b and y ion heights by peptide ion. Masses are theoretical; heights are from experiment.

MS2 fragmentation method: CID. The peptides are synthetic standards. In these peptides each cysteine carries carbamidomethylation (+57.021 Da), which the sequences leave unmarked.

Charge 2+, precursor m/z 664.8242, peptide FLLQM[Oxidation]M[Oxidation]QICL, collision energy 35
(1197.547;30) <b9>
(1068.489;10) <y8>
(1037.516;999) <b8>
(955.405;130) <y7>
(924.432;190) <b7>
(827.346;90) <y6>
(796.373;70) <b6>
(680.311;60) <y5>
(649.338;80) <b5>
(533.275;150) <y4>
(502.302;70) <b4>
(405.217;90) <y3>
(374.244;70) <b3>
(292.133;519) <y2>
(261.160;60) <b2>

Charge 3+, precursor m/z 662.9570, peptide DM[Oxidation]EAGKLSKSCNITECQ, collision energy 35
(1011.387;10) <y8>
(920.897;999) <b16 2+>
(862.901;210) <y15 2+>
(848.382;40) <b8>
(840.882;410) <b15 2+>
(798.379;70) <y14 2+>
(776.361;210) <b14 2+>
(764.324;10) <y6>
(762.861;50) <y13 2+>
(761.350;30) <b7>
(725.837;380) <b13 2+>
(669.295;20) <b12 2+>
(650.281;20) <y5>
(648.266;30) <b6>
(613.761;30) <y10 2+>
(612.273;40) <b11 2+>
(537.197;130) <y4>
(532.258;10) <b10 2+>
(520.171;20) <b5>
(488.742;20) <b9 2+>
(463.149;30) <b4>
(436.150;30) <y3>
(392.112;20) <b3>
(307.107;130) <y2>
(263.070;20) <b2>

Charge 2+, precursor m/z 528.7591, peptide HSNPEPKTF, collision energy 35
(919.452;131) <y8>
(832.420;250) <y7>
(790.384;809) <b7>
(718.377;309) <y6>
(662.289;36) <b6>
(621.324;12) <y5>
(565.237;999) <b5>
(492.282;714) <y4>
(446.220;380) <b8 2+>
(436.194;24) <b4>
(395.229;83) <y3>
(339.141;178) <b3>
(267.134;321) <y2>
(225.098;226) <b2>
(166.086;59) <y1>

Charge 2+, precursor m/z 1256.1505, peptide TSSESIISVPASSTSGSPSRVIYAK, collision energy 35
(1907.023;40) <y19>
(1793.939;140) <y18>
(1706.907;70) <y17>
(1607.839;999) <y16>
(1578.749;10) <b17>
(1510.786;20) <y15>
(1439.749;40) <y14>
(1352.717;40) <y13>
(1265.685;20) <y12>
(1164.637;30) <y11>
(1162.111;40) <y23 2+>
(1118.595;20) <y22 2+>
(1077.605;30) <y10>
(1054.073;70) <y21 2+>
(1020.584;20) <y9>
(1010.557;20) <y20 2+>
(954.015;60) <y19 2+>
(933.552;60) <y8>
(904.462;10) <b9>
(897.473;40) <y18 2+>
(805.394;20) <b8>
(804.423;40) <y16 2+>
(755.897;30) <y15 2+>
(605.278;20) <b6>
(381.213;10) <y3>

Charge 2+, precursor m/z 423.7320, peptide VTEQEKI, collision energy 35
(747.388;330) <y6>
(715.362;360) <b6>
(646.341;999) <y5>
(587.267;170) <b5>
(517.298;150) <y4>
(458.225;40) <b4>
(389.239;70) <y3>
(374.198;90) <y6 2+>
(358.185;150) <b6 2+>
(330.166;90) <b3>
(323.674;40) <y5 2+>
(260.197;80) <y2>
(201.123;360) <b2>
(132.102;90) <y1>

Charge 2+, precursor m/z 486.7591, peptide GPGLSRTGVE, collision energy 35
(825.458;300) <b9>
(818.437;237) <y8>
(761.415;75) <y7>
(726.389;200) <b8>
(669.368;62) <b7>
(648.331;999) <y6>
(568.320;125) <b6>
(561.299;137) <y5>
(458.248;275) <y9 2+>
(413.233;275) <b9 2+>
(412.219;162) <b5>
(409.722;37) <y8 2+>
(405.198;87) <y4>
(381.211;12) <y7 2+>
(363.698;50) <b8 2+>
(325.187;225) <b4>
(281.153;25) <y5 2+>
(247.129;37) <y2>
(212.103;125) <b3>
(155.081;62) <b2>
(148.060;75) <y1>

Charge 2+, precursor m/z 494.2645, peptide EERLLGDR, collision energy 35
(858.479;54) <y7>
(813.410;589) <b7>
(729.437;36) <y6>
(641.362;54) <b5>
(573.336;143) <y5>
(460.251;125) <y4>
(429.743;999) <y7 2+>
(415.194;107) <b3>
(365.222;518) <y6 2+>
(347.167;143) <y3>
(175.119;339) <y1>

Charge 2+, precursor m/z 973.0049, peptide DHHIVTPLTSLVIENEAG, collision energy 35
(1692.917;10) <y16>
(1669.891;10) <b15>
(1555.858;170) <y15>
(1442.774;10) <y14>
(1426.805;410) <b13>
(1343.705;150) <y13>
(1313.721;549) <b12>
(1242.658;240) <y12>
(1214.653;120) <b11>
(1101.569;40) <b10>
(1032.521;30) <y10>
(1014.537;60) <b9>
(935.489;999) <b17 2+>
(931.473;50) <y9>
(915.491;100) <y17 2+>
(913.489;130) <b8>
(899.970;839) <b16 2+>
(844.441;40) <y8>
(835.449;150) <b15 2+>
(800.405;30) <b7>
(731.357;50) <y7>
(713.906;100) <b13 2+>
(703.352;170) <b6>
(657.364;170) <b12 2+>
(632.289;120) <y6>
(607.830;30) <b11 2+>
(602.305;180) <b5>
(551.288;10) <b10 2+>
(519.205;50) <y5>
(503.236;80) <b4>
(390.152;60) <b3>

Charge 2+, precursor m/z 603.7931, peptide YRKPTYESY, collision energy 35
(1043.516;40) <y8>
(1025.505;60) <b8>
(938.473;609) <b7>
(887.415;160) <y7>
(809.430;470) <b6>
(759.320;220) <y6>
(662.267;10) <y5>
(646.367;100) <b5>
(561.219;30) <y4>
(545.319;30) <b4>
(522.261;589) <y8 2+>
(513.256;999) <b8 2+>
(469.740;659) <b7 2+>
(448.267;450) <b3>
(405.219;140) <b6 2+>
(398.156;30) <y3>
(320.172;260) <b2>
(269.113;300) <y2>
(182.081;110) <y1>

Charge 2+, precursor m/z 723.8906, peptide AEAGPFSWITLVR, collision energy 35
(1272.662;130) <b12>
(1246.694;150) <y11>
(1175.657;220) <y10>
(1173.594;140) <b11>
(1118.636;450) <y9>
(1060.510;70) <b10>
(1021.583;50) <y8>
(959.462;180) <b9>
(874.515;360) <y7>
(846.378;100) <b8>
(787.482;360) <y6>
(688.372;40) <y12 2+>
(660.299;110) <b7>
(623.851;999) <y11 2+>
(601.403;300) <y5>
(588.332;410) <y10 2+>
(573.267;80) <b6>
(559.821;390) <y9 2+>
(488.319;390) <y4>
(437.761;20) <y7 2+>
(387.271;130) <y3>
(329.146;60) <b4>
(274.187;150) <y2>
(272.124;30) <b3>

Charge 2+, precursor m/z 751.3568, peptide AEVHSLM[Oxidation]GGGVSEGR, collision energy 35
(1327.595;19) <b14>
(1270.573;96) <b13>
(1202.558;96) <y12>
(1141.531;38) <b12>
(1065.499;826) <y11>
(1054.499;154) <b11>
(978.467;346) <y10>
(955.430;38) <b10>
(898.409;77) <b9>
(865.383;365) <y9>
(841.387;58) <b8>
(784.366;211) <b7>
(718.348;500) <y8>
(715.838;58) <y14 2+>
(661.326;96) <y7>
(651.317;999) <y13 2+>
(637.330;135) <b6>
(604.305;77) <y6>
(601.783;845) <y12 2+>
(547.283;58) <y5>
(524.246;173) <b5>
(449.708;19) <b9 2+>
(448.215;154) <y4>
(437.214;211) <b4>
(392.687;38) <b7 2+>
(361.183;38) <y3>
(232.140;77) <y2>

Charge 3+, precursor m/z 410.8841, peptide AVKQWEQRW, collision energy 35
(618.299;30) <y4>
(613.346;30) <b5>
(580.304;90) <y8 2+>
(530.770;999) <y7 2+>
(513.778;70) <b8 2+>
(489.257;220) <y3>
(427.266;10) <b4>
(402.693;50) <y5 2+>
(371.698;120) <b6 2+>
(361.198;20) <y2>
(307.176;30) <b5 2+>
(205.097;20) <y1>
(171.113;110) <b2>

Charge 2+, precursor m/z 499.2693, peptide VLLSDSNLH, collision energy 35
(898.463;20) <y8>
(785.379;999) <y7>
(672.295;420) <y6>
(585.263;100) <y5>
(528.303;20) <b5>
(470.236;80) <y4>
(449.735;50) <y8 2+>
(413.276;60) <b4>
(393.193;130) <y7 2+>
(383.204;20) <y3>
(326.244;140) <b3>
(213.160;420) <b2>